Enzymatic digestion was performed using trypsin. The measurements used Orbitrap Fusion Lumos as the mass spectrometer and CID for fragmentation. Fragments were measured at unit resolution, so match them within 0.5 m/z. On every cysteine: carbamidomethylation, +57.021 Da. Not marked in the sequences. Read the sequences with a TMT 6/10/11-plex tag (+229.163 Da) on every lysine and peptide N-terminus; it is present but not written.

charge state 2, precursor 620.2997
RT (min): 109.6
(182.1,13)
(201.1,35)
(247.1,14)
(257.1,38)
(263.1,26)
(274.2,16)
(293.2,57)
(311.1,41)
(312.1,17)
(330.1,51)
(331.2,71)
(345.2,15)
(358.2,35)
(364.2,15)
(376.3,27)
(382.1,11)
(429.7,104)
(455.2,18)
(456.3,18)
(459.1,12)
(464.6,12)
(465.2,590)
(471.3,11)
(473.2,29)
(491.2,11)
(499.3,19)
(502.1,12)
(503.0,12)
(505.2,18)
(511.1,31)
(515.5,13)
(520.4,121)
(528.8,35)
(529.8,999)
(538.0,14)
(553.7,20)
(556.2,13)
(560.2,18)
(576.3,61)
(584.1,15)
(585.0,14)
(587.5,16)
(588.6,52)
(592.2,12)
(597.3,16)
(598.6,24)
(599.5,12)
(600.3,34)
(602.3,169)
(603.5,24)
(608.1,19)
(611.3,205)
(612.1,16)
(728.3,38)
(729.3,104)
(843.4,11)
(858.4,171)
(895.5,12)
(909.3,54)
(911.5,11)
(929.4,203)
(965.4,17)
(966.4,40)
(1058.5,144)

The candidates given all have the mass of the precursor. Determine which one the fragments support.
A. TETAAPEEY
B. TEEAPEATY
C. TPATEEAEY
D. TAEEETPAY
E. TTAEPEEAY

C: TPATEEAEY.

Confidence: confident
Ion assignments: 311.1 = y2, 511.1 = y4, 909.3 = y8, 331.2 = b1, 600.3 = b4, 729.3 = b5, 858.4 = b6, 929.4 = b7, 1058.5 = b8, 293.2 = y2-18, 611.3 = precursor-18^2